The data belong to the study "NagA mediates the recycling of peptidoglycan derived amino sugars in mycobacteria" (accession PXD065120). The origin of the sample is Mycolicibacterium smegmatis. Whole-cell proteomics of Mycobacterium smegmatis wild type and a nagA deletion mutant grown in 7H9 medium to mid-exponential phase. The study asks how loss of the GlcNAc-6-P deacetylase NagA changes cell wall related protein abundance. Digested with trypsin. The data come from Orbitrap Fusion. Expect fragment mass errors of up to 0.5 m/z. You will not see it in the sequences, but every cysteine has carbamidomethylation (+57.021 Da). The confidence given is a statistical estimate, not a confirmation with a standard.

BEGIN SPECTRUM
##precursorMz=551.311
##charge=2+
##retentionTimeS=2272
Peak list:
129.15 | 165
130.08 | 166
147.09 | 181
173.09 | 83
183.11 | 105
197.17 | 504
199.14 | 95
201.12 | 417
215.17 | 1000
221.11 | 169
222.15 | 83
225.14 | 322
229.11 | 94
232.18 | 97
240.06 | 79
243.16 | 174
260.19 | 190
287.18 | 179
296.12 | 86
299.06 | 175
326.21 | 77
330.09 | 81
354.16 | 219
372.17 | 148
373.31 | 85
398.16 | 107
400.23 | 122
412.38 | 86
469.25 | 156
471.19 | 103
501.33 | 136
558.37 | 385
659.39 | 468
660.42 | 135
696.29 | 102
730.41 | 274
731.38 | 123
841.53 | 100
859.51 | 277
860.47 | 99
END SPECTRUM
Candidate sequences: {"EIEATGGAIIK": "99%"}
Modified residues: none
Molecular formula: C48H84N12O17
Share of listed intensity explained: 59%
Bonds covered: 8 of 10
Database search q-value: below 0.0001
Neutral mass: 1100.607 Da
Annotated peaks:
147.09	y1
260.19	y2
373.31	y3
501.33	y5
558.37	y6
659.39	y7
730.41	y8
859.51	y9
243.16	b2
372.17	b3
129.15	y1-18
130.08	y1-17
225.14	b2-18
354.16	b3-18
215.17	a2
660.42	y7 13C
731.38	y8 13C
860.47	y9 13C